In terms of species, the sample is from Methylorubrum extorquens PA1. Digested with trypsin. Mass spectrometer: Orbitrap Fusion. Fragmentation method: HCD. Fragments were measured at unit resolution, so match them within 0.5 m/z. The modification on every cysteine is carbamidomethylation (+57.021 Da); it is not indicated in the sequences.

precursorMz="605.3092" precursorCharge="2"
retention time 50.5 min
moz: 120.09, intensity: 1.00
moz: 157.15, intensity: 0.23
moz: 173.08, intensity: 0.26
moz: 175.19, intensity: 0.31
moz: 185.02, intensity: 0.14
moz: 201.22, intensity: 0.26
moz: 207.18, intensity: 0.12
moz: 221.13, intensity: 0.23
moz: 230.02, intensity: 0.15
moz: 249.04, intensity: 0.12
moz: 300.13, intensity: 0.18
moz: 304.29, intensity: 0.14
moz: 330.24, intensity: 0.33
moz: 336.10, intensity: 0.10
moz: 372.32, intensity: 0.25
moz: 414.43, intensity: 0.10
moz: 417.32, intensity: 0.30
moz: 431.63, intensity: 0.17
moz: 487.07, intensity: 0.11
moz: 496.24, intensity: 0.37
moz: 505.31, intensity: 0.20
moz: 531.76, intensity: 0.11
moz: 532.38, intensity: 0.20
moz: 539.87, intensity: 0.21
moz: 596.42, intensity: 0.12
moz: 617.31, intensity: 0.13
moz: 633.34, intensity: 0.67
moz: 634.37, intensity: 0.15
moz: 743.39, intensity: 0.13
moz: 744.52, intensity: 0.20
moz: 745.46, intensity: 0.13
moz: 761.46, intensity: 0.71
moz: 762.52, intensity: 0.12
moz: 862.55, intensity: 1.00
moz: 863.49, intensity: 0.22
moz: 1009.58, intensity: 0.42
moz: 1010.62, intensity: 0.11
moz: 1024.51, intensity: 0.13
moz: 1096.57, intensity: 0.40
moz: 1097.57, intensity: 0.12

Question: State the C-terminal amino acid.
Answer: Arginine, symbol R.

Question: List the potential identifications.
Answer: {"LSFTQTDLER": "99%"}

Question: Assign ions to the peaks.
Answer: 175.19 [y1+] | 304.29 [y2+] | 417.32 [y3+] | 532.38 [y4+] | 633.34 [y5+] | 761.46 [y6+] | 862.55 [y7+] | 1009.58 [y8+] | 505.31 [y8++] | 1096.57 [y9+] | 201.22 [b2+] | 157.15 [y1-H2O+] | 743.39 [y6-H2O+] | 744.52 [y6-NH3+] | 372.32 [y6-H2O++] | 539.87 [y9-H2O++] | 330.24 [b3-H2O+] | 173.08 [a2+] | 596.42 [parent-H2O++] | 120.09 [immonium F] | 634.37 [y5+ isotope] | 762.52 [y6+ isotope] | 863.49 [y7+ isotope] | 1010.62 [y8+ isotope] | 1097.57 [y9+ isotope]

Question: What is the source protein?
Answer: RND efflux transporter, MFP subunit (TK0001_0802, A0A1P8QN76), residues 116 to 125 (not unique: other genes encoding it, 2).

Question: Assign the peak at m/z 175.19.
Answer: m/z 175.19 is due to y1+, that is, the last residue (R), charge 1+.

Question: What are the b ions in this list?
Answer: b2.

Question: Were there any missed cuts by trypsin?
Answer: No missed sites.